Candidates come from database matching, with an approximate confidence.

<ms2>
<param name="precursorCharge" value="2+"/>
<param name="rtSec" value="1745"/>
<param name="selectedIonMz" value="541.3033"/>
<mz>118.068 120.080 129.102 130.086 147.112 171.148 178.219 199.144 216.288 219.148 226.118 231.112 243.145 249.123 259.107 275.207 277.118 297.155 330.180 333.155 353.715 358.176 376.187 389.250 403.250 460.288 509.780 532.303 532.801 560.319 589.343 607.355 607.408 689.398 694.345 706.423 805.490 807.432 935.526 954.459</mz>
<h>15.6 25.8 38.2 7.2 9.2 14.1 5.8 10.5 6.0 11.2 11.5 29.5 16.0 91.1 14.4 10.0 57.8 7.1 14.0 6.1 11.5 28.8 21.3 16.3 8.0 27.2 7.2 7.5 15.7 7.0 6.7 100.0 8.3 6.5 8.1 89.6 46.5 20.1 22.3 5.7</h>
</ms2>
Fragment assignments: 147.112 -> y1, 275.207 -> y2, 389.250 -> y3, 460.288 -> y4, 607.355 -> y5, 706.423 -> y6, 353.715 -> y6^2, 805.490 -> y7, 403.250 -> y7^2, 277.118 -> b2, 376.187 -> b3, 129.102 -> y1-H2O, 130.086 -> y1-NH3, 689.398 -> y6-NH3, 935.526 -> y8-NH3, 259.107 -> b2-H2O, 358.176 -> b3-H2O, 249.123 -> a2, 532.303 -> p-H2O^2, 171.148 -> int(VV-CO), 199.144 -> int(VV), 243.145 -> int(NK), 333.155 -> int(FAN), 120.080 -> immonium F
Best hit: EFVVFANKK (99%)
Formula: C52H80N12O13
Theoretical neutral mass: 1080.5968 Da
Precursor error: -4.4 ppm
Bonds covered: 7 of 8
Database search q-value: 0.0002
Protein match: Hypothetical lipoprotein (Fjoh_0097, A5FNT5)
Position in protein: 126-134
Species: Flavobacterium johnsoniae
Precursor neutral mass: 1080.592 Da
Order not fixed by the main ion series: E1-F2

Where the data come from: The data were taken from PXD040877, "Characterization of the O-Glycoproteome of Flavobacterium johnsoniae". The analysed material came from Flavobacterium johnsoniae UW101. Proteins were digested with trypsin. What were the spectra measured on? Orbitrap Fusion Lumos.